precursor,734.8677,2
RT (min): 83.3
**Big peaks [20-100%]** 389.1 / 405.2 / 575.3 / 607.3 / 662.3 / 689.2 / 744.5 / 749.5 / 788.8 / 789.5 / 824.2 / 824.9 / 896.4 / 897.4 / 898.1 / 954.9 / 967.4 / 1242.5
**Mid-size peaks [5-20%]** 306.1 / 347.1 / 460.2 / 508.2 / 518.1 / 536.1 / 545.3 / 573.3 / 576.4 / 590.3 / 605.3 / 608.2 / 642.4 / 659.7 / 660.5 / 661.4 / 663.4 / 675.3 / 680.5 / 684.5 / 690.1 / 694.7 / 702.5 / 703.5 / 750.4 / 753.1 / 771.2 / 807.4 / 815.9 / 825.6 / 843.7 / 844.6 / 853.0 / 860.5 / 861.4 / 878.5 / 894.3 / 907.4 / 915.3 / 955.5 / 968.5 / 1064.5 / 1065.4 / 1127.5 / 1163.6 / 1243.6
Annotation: 306.1 (y2) | 405.2 (y3) | 518.1 (y4) | 545.3 (a5) | 573.3 (b5) | 575.3 (y5) | 576.4 (y5+i) | 662.3 (y6) | 663.4 (y6+i) | 749.5 (y7) | 750.4 (y7+i) | 807.4 (b7) | 894.3 (b8) | 896.4 (y8) | 897.4 (y8+i) | 967.4 (y9) | 968.5 (y9+i) | 1064.5 (b10) | 1065.4 (b10+i) | 1127.5 (y10) | 1163.6 (b11) | 1242.5 (y11) | 1243.6 (y11+i)
Interpretation: LLDC(+57.02)AFSSGIVMR
Match probability: 0.98
Elemental formula: C63H105N17O19S2 | Calculated mass: 1467.7214 Da | Mass error: -0.4 ppm | Cleavages seen: 10 of 12 | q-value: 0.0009 | Measured neutral mass: 1467.721 Da

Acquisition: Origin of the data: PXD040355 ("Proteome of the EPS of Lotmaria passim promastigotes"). Proteolysis was carried out with trypsin. Peptides were fragmented with CID and the spectra were recorded on LTQ Orbitrap Velos. Fragment tolerance: 0.5 m/z.